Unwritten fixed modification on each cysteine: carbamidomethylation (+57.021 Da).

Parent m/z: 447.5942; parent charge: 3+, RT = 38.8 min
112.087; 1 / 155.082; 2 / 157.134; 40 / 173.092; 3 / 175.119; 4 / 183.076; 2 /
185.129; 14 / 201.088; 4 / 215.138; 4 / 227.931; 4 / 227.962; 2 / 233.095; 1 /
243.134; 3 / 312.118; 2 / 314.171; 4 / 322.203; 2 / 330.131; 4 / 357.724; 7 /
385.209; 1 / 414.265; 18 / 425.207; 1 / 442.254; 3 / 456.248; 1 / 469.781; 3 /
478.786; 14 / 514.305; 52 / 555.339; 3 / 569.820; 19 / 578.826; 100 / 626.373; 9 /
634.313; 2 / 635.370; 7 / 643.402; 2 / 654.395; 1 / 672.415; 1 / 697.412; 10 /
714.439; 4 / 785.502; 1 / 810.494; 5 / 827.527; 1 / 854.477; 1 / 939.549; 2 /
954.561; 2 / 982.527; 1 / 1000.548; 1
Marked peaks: 578.826 is y10²⁺; 514.305 is y9²⁺; 157.134 is a2; 569.820 is y10-H2O²⁺; 414.265 is y7²⁺; 185.129 is b2; 478.786 is y8²⁺; 697.412 is y6-NH3; 626.373 is y5-NH3; 635.370 is y11²⁺; 357.724 is y6²⁺; 810.494 is y7-NH3; 201.088 is internal EA; 330.131 is internal EAE; 175.119 is y1; 215.138 is internal LE-CO; 714.439 is y6; 314.171 is b3; 555.339 is y4-NH3; 442.254 is y3-NH3; 243.134 is internal LE; 469.781 is y8-H2O²⁺; 173.092 is internal EA-CO; 183.076 is internal EA-H2O; 322.203 is y5²⁺; 312.118 is internal EAE-H2O; 643.402 is y5; 827.527 is y7; 112.087 is imm R-NH3; 385.209 is b4
Proposed sequence: ALEAELAALRQR
Confidence: 99%
Modifications: none; Chemical formula: C57H101N19O18; Share of listed intensity explained: 94%; Cleavages seen: 8 of 11; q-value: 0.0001; Precursor neutral mass: 1339.761 Da; Order not fixed by the main ion series: A8-Q11

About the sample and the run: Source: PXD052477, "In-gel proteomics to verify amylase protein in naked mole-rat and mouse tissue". Species listed for the study: Mus musculus and Heterocephalus glaber. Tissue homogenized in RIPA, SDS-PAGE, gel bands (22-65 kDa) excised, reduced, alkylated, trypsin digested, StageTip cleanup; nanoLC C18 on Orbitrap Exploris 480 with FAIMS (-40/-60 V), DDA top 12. Sample conditions: extract: in-gel tryptic digest. The digestion used trypsin. Spectra were acquired by HCD fragmentation; the instrument was Orbitrap Exploris 480.